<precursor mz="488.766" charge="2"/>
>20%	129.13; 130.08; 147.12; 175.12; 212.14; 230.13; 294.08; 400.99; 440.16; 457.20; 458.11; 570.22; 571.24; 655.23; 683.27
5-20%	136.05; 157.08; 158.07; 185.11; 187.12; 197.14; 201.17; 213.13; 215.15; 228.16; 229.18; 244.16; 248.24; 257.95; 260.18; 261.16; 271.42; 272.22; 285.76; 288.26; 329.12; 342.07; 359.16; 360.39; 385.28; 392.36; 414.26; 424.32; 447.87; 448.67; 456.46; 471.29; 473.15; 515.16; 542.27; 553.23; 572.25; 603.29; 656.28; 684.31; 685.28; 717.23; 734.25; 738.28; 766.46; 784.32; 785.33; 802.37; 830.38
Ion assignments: 147.12: y1 +K, 294.08: y2 +M(ox), 342.07: b3 +RGQ, 457.20: b4 +D, 570.22: b5 +L, 683.27: b6 +I, 830.38: b7 +M(ox), 197.14: b2-NH3, 440.16: b4-NH3, 553.23: b5-NH3, 129.13: a1, 542.27: a5, 802.37: y7-H2O or a7, 458.11: b4+i, 571.24: b5+i, 684.31: b6+i
Putative peptide: RGQDLIM(ox)K
Certainty: 99%
Mods: oxidation on M7
Molecular formula: C40H73N13O13S
Calculated mass: 975.5172 Da
Share of listed intensity explained: 45%
Protein: DnaJ homolog subfamily A member 4 (Dnaja4, Q9JMC3)
Position in protein: 255-262
Neutral mass: 975.517 Da

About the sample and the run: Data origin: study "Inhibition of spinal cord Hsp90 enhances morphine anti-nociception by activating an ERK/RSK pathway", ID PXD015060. The sample was taken from Mus musculus. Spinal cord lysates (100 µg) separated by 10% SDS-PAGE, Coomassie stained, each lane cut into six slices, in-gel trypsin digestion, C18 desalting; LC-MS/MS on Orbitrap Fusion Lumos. Sample conditions: material: spinal cord lysate; extract: SDS-PAGE gel slice, in-gel trypsin digest. Spectra from Orbitrap Fusion Lumos. Low-resolution MS/MS; allow 0.5 m/z on fragment masses.